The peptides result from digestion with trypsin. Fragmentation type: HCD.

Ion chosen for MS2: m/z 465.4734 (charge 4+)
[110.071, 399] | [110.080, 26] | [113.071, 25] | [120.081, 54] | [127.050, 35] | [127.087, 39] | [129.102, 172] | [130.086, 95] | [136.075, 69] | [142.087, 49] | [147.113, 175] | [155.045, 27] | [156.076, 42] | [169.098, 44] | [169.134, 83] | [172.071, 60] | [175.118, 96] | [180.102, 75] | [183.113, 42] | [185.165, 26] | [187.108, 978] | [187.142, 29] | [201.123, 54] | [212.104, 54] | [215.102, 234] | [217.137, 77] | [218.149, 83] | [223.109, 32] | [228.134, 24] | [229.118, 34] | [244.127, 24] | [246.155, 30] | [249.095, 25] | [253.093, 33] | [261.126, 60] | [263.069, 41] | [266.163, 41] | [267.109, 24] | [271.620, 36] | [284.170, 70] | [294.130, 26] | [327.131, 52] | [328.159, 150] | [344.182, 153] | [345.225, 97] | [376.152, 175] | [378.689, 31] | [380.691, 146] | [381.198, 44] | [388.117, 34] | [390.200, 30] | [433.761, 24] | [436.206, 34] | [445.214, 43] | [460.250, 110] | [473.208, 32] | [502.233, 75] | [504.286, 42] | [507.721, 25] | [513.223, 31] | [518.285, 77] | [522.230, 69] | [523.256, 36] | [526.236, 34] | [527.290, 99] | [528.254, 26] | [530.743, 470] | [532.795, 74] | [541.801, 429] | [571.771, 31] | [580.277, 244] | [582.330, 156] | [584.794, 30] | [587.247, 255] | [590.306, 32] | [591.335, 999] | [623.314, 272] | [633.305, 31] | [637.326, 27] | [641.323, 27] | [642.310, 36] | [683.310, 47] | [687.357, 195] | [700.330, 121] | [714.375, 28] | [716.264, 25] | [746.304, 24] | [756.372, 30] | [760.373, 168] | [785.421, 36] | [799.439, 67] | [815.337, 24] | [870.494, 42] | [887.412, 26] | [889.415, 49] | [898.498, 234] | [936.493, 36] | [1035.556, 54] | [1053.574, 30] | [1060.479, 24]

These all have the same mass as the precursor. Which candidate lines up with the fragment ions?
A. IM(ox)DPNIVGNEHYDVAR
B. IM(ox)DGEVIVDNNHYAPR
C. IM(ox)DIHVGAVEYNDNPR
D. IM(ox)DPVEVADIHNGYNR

Select A (IM(ox)DPNIVGNEHYDVAR).

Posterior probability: 0.99
Fragment ions: y1 +R (175.118); y2 +A (246.155); y3 +V (345.225); y4 +D (460.250); y5 +Y (623.314); y6 +H (760.373); y6^2 (380.691); y7 +E (889.415); y7^2 (445.214); y8^2 +N (502.233); y9 +G (1060.479); y9^2 (530.743); y10^2 +V (580.277); b2 +IM(ox) (261.126); b3 +D (376.152); b4 +P (473.208); b5 +N (587.247); b6 +I (700.330); y7-H2O^2 (436.206); y9-NH3^2 (522.230); y10-NH3^2 (571.771); b6-NH3 (683.310); int. DPN (327.131); H immonium (110.071); Y immonium (136.075)